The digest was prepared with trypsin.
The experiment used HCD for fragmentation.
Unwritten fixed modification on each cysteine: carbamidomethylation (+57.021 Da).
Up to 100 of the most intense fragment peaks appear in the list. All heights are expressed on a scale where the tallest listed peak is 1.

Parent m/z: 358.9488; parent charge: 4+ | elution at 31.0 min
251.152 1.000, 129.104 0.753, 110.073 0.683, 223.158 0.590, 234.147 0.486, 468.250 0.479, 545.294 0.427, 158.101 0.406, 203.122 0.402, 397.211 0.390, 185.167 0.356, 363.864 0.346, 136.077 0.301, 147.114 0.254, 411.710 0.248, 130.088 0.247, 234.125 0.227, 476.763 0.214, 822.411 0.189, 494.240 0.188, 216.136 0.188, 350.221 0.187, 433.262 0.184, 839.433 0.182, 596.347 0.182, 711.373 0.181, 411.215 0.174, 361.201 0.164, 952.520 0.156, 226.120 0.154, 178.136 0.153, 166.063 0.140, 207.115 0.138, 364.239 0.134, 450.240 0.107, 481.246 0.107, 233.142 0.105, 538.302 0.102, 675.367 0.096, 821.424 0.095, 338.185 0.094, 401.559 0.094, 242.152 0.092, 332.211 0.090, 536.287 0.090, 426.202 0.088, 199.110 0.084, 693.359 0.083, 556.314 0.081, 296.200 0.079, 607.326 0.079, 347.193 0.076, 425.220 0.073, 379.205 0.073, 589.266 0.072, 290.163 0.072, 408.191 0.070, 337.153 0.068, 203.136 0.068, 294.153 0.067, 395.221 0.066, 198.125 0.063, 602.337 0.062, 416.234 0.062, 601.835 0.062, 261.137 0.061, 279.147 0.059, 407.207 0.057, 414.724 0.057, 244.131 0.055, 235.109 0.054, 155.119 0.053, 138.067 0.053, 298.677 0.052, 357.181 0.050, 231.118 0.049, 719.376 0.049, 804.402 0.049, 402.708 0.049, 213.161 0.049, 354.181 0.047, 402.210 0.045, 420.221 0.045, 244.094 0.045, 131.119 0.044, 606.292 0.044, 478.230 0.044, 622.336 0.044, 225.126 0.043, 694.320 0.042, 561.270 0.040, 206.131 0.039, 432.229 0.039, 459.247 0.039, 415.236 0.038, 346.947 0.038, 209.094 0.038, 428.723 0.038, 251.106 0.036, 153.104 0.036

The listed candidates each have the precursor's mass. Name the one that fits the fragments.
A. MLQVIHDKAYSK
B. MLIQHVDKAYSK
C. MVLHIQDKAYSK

Candidate C. Series b and y, matched ions: 8 for A, 8 for B and 17 for C.

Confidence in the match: secure
Peak identities:
y1 +K 147.114
y2 +S 234.147
y3 +Y 397.211
y3^2 199.110
y4 +A 468.250
y5 +K 596.347
y5^2 298.677
y6 +D 711.373
y7 +Q 839.433
y7^2 420.221
y8 +I 952.520
y8^2 476.763
y9^2 +H 545.294
y9^3 363.864
y10^2 +L 601.835
y10^3 401.559
b2 +MV 231.118
y1-18 129.104
y1-17 130.088
y2-18 216.136
y3-18 379.205
y4-18 450.240
y5-17^2 290.163
y6-18 693.359
y7-18 821.424
y7-17 822.411
y7-18^2 411.215
y7-17^2 411.710
y9-18^2 536.287
a2 203.122
int VL-28 185.167
int AY-28 207.115
int VL 213.161
int LH-28 223.158
int AY 235.109
int IQ 242.152
int QD 244.094
int DK 244.131
int YS 251.106
int LH 251.152
int VLH 350.221
int IQD 357.181
int LHI 364.239
int HIQD 494.240
imm(H) 110.073
imm(Y) 136.077
y10^2+i 602.337